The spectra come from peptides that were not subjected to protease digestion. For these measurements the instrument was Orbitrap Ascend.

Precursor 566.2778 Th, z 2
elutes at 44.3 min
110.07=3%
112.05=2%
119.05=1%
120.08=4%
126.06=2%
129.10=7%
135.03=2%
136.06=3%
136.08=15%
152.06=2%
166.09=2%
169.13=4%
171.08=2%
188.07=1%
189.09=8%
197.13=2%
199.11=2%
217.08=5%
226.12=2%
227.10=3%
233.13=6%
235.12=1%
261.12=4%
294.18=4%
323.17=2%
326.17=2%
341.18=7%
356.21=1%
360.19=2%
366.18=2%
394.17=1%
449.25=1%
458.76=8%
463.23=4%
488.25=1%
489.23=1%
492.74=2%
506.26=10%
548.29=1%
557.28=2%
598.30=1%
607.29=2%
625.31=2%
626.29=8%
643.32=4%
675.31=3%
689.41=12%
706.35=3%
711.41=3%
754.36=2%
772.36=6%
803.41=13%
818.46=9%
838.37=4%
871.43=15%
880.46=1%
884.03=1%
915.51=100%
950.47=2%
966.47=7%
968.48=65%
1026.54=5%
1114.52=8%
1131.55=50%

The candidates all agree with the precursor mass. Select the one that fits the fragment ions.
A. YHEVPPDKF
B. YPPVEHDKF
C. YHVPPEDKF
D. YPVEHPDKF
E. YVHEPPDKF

Answer: D
Looking at matched b and y ions, we get 7 for A, 8 for B, 5 for C, 13 for D and 7 for E.

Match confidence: firm, 99%
Peak annotations: 110.07 imm H, 120.08 imm F, 136.08 imm Y, 166.09 y1, 233.13 a2, 261.12 b2, 294.18 y2, 326.17 PVE internal, 341.18 PDK internal, 360.19 b3, 366.18 VEH internal, 463.23 PVEH internal, 488.25 y4-H2O, 489.23 b4, 506.26 y4, 557.28 p-H2O++, 598.30 a5, 625.31 y5-H2O, 626.29 b5, 643.32 y5, 675.31 PVEHPD internal, 754.36 y6-H2O, 772.36 y6, 838.37 b7, 871.43 y7, 950.47 y8-H2O, 966.47 b8, 968.48 y8, 1131.55 p